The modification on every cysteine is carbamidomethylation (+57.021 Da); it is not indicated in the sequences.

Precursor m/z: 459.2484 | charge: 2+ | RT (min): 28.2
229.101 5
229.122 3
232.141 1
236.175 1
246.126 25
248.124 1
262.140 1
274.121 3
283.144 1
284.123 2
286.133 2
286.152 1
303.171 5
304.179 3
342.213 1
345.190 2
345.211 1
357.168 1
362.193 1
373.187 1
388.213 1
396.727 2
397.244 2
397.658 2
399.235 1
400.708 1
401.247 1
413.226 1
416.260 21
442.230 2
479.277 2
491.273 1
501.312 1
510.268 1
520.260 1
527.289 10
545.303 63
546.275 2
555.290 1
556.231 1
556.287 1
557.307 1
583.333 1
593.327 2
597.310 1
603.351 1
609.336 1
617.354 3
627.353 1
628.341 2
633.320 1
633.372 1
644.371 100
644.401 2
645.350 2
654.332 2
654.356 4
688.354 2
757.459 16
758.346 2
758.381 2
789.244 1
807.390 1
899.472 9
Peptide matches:
1. CLVELAGR (very high)
Formula: C38H68N12O12S; Theoretical neutral mass: 916.4800 Da; Intensity explained: 73%; Cleavages seen: 5 of 7; Species: Caulobacter vibrioides
Annotation: 232.141 = y2; 246.126 = a2; 274.121 = b2; 286.152 = y3-NH3; 345.190 = a3; 373.187 = b3; 399.235 = y4-NH3; 416.260 = y4; 527.289 = y5-H2O; 545.303 = y5; 597.310 = b5-H2O; 627.353 = y6-NH3; 644.371 = y6; 757.459 = y7

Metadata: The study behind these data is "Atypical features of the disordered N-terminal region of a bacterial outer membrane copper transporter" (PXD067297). Source species: Caulobacter vibrioides NA1000. Experimental condition: strain: NA1000; medium: PYE. The digest was prepared with trypsin. Data acquired on timsTOF Pro.